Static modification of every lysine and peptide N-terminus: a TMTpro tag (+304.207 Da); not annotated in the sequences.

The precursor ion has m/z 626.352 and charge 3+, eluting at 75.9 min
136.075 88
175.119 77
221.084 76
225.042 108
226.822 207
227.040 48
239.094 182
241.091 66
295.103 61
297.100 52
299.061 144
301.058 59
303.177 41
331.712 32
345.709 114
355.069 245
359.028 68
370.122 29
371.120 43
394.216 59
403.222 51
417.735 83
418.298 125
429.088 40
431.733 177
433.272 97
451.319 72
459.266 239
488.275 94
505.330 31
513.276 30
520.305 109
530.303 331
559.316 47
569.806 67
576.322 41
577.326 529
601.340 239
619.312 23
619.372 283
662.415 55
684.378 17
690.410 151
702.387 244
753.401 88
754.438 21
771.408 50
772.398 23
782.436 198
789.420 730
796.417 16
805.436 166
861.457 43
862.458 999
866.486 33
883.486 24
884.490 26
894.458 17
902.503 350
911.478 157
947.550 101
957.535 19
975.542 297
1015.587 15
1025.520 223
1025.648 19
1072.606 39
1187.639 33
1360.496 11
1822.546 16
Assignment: GASGIDGLLSTAAGVQR
Reliability: uncertain
Also possible: GASGIDGLISTAAGVQR - uncertain
These differ only by I and L, which have the same mass.
Measured neutral mass: 1876.034 Da
Annotated peaks, taking the likeliest candidate:
175.119 → y1+
303.177 → y2+
459.266 → y4+
530.303 → y5+
601.340 → y6+
702.387 → y7+
789.420 → y8+
902.503 → y9+
1015.587 → y10+
1072.606 → y11+
1187.639 → y12+
433.272 → b2+
520.305 → b3+
577.326 → b4+
690.410 → b5+
805.436 → b6+
862.458 → b7+
975.542 → b8+
513.276 → y5-NH3+
684.378 → y7-H2O+
771.408 → y8-H2O+
772.398 → y8-NH3+
884.490 → y9-H2O+
559.316 → b4-H2O+
957.535 → b8-H2O+
662.415 → a5+
947.550 → a8+

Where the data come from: Digestion: trypsin. MS instrument: Orbitrap Fusion Lumos.